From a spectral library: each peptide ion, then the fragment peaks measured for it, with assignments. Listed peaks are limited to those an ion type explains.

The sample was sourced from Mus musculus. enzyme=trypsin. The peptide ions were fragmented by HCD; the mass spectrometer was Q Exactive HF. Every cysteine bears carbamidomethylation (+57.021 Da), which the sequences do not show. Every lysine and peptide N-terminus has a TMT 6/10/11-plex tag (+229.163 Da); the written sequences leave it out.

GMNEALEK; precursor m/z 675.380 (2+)
(102.055, 57) "immonium E"
(230.170, 999) "intact tag"
(287.192, 74) "b1"
(376.276, 512) "y1"
(505.318, 85) "y2"
(532.275, 66) "b3"
(618.402, 63) "y3"
(633.323, 75) "a4"
(661.318, 129) "b4"
(689.439, 70) "y4"
(732.355, 127) "b5"
(845.438, 82) "b6"
(974.481, 79) "b7"
Chance of being right: 0.99

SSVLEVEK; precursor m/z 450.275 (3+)
(102.055, 389) "immonium E"
(230.170, 378) "intact tag"
(243.134, 63) "int LE"
(244.158, 59) "y2-H2O^2+"
(289.207, 35) "a1"
(317.202, 118) "b1"
(376.239, 124) "a2"
(376.275, 658) "y1"
(386.223, 78) "b2-H2O"
(404.234, 618) "b2"
(475.308, 449) "a3"
(485.292, 106) "b3-H2O"
(487.308, 164) "y2-H2O"
(503.302, 999) "b3"
(505.318, 796) "y2"
(588.391, 81) "a4"
(604.386, 241) "y3"
(616.386, 508) "b4"
(715.419, 87) "y4-H2O"
(717.434, 109) "a5"
(733.430, 91) "y4"
(745.429, 378) "b5"
Chance of being right: 0.99

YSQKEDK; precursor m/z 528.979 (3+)
(230.170, 999) "intact tag"
(365.238, 101) "a1"
(376.275, 431) "y1"
(393.233, 140) "b1"
(480.265, 61) "b2"
(491.302, 112) "y2"
(596.850, 160) "y6^2+"
(605.329, 198) "b6^2+"
(608.324, 70) "b3"
(620.345, 124) "y3"
Chance of being right: 0.99